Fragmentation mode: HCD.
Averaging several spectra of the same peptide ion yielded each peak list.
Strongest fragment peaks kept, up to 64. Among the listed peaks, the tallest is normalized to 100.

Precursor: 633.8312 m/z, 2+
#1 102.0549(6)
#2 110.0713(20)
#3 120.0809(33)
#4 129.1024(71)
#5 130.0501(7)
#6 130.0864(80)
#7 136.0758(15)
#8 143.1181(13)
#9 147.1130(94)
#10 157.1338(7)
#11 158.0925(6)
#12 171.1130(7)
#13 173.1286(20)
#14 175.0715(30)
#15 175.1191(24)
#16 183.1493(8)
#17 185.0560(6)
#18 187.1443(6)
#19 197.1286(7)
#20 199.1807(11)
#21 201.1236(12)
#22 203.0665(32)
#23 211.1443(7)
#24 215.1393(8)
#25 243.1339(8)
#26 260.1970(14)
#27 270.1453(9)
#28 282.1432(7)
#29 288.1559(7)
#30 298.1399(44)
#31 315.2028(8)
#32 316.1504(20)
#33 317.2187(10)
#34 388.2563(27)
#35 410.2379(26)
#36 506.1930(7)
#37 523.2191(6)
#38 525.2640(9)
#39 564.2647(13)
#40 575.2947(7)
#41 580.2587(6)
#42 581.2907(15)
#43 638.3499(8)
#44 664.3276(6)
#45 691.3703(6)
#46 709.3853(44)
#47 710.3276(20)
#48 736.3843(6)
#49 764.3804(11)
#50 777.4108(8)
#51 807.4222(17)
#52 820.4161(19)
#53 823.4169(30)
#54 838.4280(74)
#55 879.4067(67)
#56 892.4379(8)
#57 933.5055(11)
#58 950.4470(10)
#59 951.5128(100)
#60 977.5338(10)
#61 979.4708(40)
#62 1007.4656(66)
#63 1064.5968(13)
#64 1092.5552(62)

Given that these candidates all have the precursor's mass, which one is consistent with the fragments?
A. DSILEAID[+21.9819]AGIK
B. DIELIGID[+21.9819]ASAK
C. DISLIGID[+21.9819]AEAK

Answer: A

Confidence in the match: 99%
Identified fragments: 102.0549 is immonium E, 129.1024 is y1-H2O, 130.0864 is y1-NH3, 143.1181 is internal GI-CO, 147.1130 is y1, 171.1130 is internal GI, 173.1286 is internal SI-CO, 175.0715 is a2, 185.0560 is b2-H2O, 201.1236 is internal SI, 203.0665 is b2, 215.1393 is internal LE-CO, 243.1339 is internal LE, 260.1970 is y2, 288.1559 is a3, 298.1399 is b3-H2O, 316.1504 is b3, 317.2187 is y3, 388.2563 is y4, 525.2640 is y5, 638.3499 is y6, 691.3703 is y7-H2O, 709.3853 is y7, 820.4161 is y8-H2O, 838.4280 is y8, 879.4067 is b8, 933.5055 is y9-H2O, 950.4470 is b9, 951.5128 is y9, 979.4708 is a10, 1007.4656 is b10, 1064.5968 is y10